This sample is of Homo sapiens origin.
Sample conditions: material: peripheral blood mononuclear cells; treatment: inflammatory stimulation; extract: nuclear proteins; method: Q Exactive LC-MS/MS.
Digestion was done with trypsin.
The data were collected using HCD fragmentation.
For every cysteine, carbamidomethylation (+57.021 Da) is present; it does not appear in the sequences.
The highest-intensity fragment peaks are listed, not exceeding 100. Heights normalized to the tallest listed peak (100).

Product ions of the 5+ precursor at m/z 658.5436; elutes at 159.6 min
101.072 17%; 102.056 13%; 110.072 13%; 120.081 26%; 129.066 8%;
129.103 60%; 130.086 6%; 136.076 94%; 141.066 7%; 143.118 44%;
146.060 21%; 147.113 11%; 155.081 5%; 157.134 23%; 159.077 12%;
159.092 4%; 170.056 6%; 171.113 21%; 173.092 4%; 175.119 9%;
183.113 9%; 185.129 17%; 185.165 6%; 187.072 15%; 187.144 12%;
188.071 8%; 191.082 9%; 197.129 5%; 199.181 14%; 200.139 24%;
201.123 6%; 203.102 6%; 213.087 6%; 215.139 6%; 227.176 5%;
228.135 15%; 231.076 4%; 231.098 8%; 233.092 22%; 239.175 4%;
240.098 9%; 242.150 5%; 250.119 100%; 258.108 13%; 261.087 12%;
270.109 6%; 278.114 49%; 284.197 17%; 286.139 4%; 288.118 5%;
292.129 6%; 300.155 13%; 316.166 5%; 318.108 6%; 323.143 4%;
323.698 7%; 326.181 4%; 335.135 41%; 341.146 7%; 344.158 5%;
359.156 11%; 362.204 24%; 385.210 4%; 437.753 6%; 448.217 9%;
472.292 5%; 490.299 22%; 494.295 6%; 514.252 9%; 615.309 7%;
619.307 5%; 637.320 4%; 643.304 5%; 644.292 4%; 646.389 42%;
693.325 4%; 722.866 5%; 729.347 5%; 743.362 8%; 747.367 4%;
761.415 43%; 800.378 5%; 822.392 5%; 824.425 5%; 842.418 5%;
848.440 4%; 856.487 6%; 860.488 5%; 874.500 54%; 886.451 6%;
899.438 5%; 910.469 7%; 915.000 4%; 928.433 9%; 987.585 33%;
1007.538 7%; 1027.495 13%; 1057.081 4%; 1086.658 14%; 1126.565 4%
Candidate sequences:
1. NYGILADATEQVGQHKDAYQVILDGVKGGTK | 99%
Mass error: +0.9 ppm
Bond coverage: 17 of 30
From protein: Apoptosis inhibitor 5 (API5, Q9BZZ5)
Location: 10-40
Organism: Homo sapiens
Labelled peaks: 147.113 -> y1 +K, 362.204 -> y4 +GGT, 490.299 -> y5 +K, 197.129 -> y6(3+) +V, 646.389 -> y7 +G, 323.698 -> y7(2+), 761.415 -> y8 +D, 874.500 -> y9 +L, 437.753 -> y9(2+), 987.585 -> y10 +I, 494.295 -> y10(2+), 1086.658 -> y11 +V, 915.000 -> y17(2+), 1007.538 -> y19(2+) +GQ, 1057.081 -> y20(2+) +V, 886.451 -> y25(3+), 278.114 -> b2 +NY, 335.135 -> b3 +G, 448.217 -> b4 +I, 747.367 -> b7 +LAD, 129.103 -> y1-H2O, 130.086 -> y1-NH3, 173.092 -> y4-NH3(2+), 472.292 -> y5-H2O, 856.487 -> y9-H2O, 261.087 -> b2-NH3, 318.108 -> b3-NH3, 615.309 -> b6-NH3, 250.119 -> a2, 141.066 -> internal-GT-H2O, 143.118 -> internal-GI-CO, 157.134 -> internal-LA-CO, 159.077 -> internal-GT, 171.113 -> internal-GI, 185.129 -> internal-LA, 187.072 -> internal-AD, 199.181 -> internal-IL-CO, 200.139 -> internal-QV-CO, 203.102 -> internal-TE-CO, 213.087 -> internal-TE-H2O, 227.176 -> internal-IL, 228.135 -> internal-QV, 231.098 -> internal-TE, 240.098 -> internal-EQ-H2O, 258.108 -> internal-EQ, 270.109 -> internal-DAT-H2O, 284.197 -> internal-GIL, 286.139 -> internal-LDG, 288.118 -> internal-DAT, 292.129 -> internal-YQ, 300.155 -> internal-LAD, 341.146 -> internal-TEQ-H2O, 359.156 -> internal-TEQ, 385.210 -> internal-LDGV, 101.072 -> Q immonium, 102.056 -> E immonium, 110.072 -> H immonium, 136.076 -> Y immonium